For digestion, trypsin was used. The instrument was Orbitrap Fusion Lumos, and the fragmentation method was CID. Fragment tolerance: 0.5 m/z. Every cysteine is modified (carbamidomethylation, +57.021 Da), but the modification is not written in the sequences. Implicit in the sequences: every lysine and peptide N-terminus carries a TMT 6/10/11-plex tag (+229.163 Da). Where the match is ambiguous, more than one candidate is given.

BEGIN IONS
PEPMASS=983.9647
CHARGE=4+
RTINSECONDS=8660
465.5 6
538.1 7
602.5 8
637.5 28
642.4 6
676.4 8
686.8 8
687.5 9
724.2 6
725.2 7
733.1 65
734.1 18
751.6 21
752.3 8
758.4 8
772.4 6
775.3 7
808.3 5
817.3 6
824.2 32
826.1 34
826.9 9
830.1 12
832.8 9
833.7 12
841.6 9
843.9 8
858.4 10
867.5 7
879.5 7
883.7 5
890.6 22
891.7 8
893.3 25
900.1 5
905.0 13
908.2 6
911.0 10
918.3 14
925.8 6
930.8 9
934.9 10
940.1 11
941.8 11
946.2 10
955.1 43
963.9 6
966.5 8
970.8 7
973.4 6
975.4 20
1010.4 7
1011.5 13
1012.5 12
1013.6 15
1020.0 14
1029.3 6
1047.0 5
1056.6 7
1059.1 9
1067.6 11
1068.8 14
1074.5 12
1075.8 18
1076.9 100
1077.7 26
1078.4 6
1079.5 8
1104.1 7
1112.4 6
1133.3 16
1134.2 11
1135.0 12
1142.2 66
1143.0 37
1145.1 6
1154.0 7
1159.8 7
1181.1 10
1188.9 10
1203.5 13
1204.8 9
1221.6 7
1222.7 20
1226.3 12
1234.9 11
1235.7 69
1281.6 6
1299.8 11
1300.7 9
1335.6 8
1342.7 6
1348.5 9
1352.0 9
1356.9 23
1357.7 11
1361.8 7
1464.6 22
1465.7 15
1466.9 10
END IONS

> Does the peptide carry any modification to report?
No, none to report.

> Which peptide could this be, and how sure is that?
WILDTDTFNEWMNEEDYEVNDDKNPVSR
Est. probability: 0.99

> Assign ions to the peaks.
465.5 -> y6++, 642.4 -> b3, 733.1 -> b10++, 751.6 -> y11++, 824.2 -> y18+++, 826.1 -> b11++, 858.4 -> b5, 890.6 -> y13++, 905.0 -> y20+++, 955.1 -> y14++, 973.4 -> b6, 1020.0 -> y15++ or y23-H2O+++, 1056.6 -> b7-H2O, 1074.5 -> b7, 1076.9 -> y16++, 1135.0 -> b16++, 1142.2 -> y17++, 1203.5 -> b8-H2O, 1221.6 -> b8, 1234.9 -> y18++, 1299.8 -> y19++, 1335.6 -> b9, 1356.9 -> y20++, 1464.6 -> b10, 1465.7 -> b10 isotope

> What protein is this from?
SWI/SNF complex subunit SMARCC2 (SMARCC2, Q8TAQ2), residues 241 to 268.

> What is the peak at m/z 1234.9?
For m/z 1234.9, the assignment is y18++: the last 18 residues (WMNEEDYEVNDDKNPVSR), charge 2+.

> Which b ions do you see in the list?
b3, b5, b6, b7, b8, b9, b10, b11 and b16.